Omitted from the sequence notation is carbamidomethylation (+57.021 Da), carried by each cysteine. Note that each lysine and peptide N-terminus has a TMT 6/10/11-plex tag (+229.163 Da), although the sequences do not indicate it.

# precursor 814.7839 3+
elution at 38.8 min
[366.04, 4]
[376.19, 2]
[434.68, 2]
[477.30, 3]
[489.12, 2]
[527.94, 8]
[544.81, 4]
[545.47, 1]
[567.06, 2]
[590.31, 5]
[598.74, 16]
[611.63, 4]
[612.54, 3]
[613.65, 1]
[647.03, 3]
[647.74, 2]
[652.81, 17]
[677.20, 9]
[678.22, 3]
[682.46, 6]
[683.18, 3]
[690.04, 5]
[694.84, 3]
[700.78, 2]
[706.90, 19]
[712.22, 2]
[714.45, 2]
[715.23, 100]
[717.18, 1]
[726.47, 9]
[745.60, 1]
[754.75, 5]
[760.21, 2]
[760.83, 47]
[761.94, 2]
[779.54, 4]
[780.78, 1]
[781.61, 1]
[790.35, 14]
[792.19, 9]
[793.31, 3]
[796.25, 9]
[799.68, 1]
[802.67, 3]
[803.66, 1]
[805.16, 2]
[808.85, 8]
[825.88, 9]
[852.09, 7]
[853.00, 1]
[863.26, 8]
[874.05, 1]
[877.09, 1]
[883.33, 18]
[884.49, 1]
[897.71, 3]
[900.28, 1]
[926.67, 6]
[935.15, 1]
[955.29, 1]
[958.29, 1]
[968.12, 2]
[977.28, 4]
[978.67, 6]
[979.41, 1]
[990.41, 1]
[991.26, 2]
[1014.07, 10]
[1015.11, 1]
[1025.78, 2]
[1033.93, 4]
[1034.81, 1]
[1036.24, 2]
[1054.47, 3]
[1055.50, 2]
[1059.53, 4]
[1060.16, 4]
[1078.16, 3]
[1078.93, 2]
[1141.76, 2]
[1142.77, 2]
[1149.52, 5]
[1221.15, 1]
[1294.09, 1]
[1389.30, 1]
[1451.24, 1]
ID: RAEGGPVGTPAAASGAADSTLK (0.99)
Modifications: only the fixed ones; Theoretical neutral mass: 2441.3280 Da; Precursor error: +0.8 ppm; Share of listed intensity explained: 29%; Backbone bonds with an ion: 12 of 21; Organism: Mus musculus; Observed mass: 2441.330 Da; Order not shown by the fragments: R1-G8, P10-A11, A13-S14
Explained peaks: 883.33 -> b18^2; 790.35 -> b16^2; 825.88 -> b17^2; 677.20 -> y4; 792.19 -> y5; 726.47 -> b14^2; 527.94 -> b9^2; 808.85 -> precursor-H2O^3; 863.26 -> y6; 754.75 -> b15^2; 590.31 -> y3; 1149.52 -> y10; 611.63 -> b11^2; 977.28 -> b20^2; 1033.93 -> b21^2; 1054.47 -> b9; 477.30 -> b8^2; 793.31 -> y5+i; 678.22 -> y4+i; 694.84 -> y13^2; 489.12 -> y2; 991.26 -> y8; 376.19 -> y1; 1055.50 -> b9+i

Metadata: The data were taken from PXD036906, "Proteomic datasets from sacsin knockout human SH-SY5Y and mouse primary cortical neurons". The biological material was derived from Mus musculus. Protein cleavage by trypsin. The fragments were produced by CID. Low-resolution MS/MS; allow 0.5 m/z on fragment masses.